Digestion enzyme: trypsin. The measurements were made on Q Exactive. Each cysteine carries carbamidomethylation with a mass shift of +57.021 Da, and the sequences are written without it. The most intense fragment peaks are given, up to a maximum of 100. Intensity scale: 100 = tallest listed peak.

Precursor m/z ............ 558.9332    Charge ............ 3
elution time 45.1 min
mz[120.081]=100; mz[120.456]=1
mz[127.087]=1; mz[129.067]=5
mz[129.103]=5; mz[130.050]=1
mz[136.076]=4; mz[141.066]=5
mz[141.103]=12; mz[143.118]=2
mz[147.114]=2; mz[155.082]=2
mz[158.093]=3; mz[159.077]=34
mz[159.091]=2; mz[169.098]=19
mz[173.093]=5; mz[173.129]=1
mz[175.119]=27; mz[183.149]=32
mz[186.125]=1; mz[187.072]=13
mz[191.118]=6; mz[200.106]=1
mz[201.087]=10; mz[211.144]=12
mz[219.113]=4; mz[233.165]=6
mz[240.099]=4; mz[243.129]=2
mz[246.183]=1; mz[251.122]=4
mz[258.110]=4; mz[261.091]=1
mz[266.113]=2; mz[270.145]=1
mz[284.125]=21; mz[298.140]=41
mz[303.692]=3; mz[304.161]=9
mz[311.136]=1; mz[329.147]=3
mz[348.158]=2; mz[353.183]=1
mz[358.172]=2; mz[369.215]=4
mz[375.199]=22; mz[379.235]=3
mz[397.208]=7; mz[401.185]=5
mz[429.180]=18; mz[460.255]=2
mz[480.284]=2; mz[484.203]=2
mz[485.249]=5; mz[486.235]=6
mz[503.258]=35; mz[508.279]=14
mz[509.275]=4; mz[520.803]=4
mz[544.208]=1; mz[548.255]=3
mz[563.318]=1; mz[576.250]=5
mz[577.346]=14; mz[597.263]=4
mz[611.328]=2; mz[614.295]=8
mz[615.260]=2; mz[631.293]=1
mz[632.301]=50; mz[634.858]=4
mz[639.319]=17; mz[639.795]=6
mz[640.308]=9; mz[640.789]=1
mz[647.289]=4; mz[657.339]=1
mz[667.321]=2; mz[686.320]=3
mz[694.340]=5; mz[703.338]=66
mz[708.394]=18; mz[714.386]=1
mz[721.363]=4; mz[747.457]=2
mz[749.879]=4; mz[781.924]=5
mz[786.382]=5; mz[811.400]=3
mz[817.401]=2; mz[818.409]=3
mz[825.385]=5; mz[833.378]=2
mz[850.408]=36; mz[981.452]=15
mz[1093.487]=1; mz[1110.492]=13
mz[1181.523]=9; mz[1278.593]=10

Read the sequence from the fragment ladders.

The neutral mass is 1673.778 Da for the 3+ precursor at m/z 558.9332.

Reading the y ions from the C-terminus, with water plus a proton (19.018) as the start:
y1 175.119: +156.101 = R
y2 304.161: +129.042 = E
y3 375.199: +71.038 = A
y4 503.258: +128.059 = Q
y5 632.301: +129.043 = E
y6 703.338: +71.037 = A
y7 850.408: +147.070 = F
y8 981.452: +131.044 = M
y9 1110.492: +129.040 = E
y10 1181.523: +71.031 = A
y11 1278.593: +97.070 = P
Mass difference, last y ion to MH+: 396.19 = an unassigned stretch

b series | from N-terminus | start H+ (1.007):
b ion 187.072: +186.065 = maybe W, or A + D, or E + G; order not shown
b ion 284.125: +97.053 = P
b ion 397.208: +113.083 = L/I
b ion 694.340: +297.132 = an unassigned stretch
b ion 825.385: +131.045 = M

Combined: {186.065}PLPAEMFAEQAER. These steps give only the mass of each gap. I and L are not distinguished.

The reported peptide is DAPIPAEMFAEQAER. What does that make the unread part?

Gap 186.065 -> DA (186.064)
Its calculated mass is 1673.772 Da, and the precursor gives 1673.778.

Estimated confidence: very high, 99%
Labelled peaks:
175.119,y1
304.161,y2
375.199,y3
503.258,y4
632.301,y5
703.338,y6
850.408,y7
981.452,y8
1110.492,y9
1181.523,y10
1278.593,y11
639.795,y11++
187.072,b2
284.125,b3
397.208,b4
694.340,b7
825.385,b8
158.093,y1-NH3
358.172,y3-NH3
485.249,y4-H2O
486.235,y4-NH3
243.129,y4-H2O++
614.295,y5-H2O
686.320,y6-NH3
833.378,y7-NH3
266.113,b3-H2O
159.077,a2
369.215,a4
141.103,int(AP-CO)
169.098,int(AP)
173.093,int(AE-CO)
183.149,int(PI-CO)
191.118,int(FA-CO)
200.106,int(QA)
201.087,int(AE)
211.144,int(PI)
219.113,int(FA)
240.099,int(EQ-H2O)
258.110,int(EQ)
261.091,int(EM)
298.140,int(PAE)
311.136,int(AEQ-H2O)
329.147,int(AEQ)
348.158,int(FAE)
379.235,int(APIP)
429.180,int(PAEM)
508.279,int(PIPAE)
576.250,int(PAEMF)
639.319,int(PIPAEM)
647.289,int(PAEMFA)
120.081,Imm-F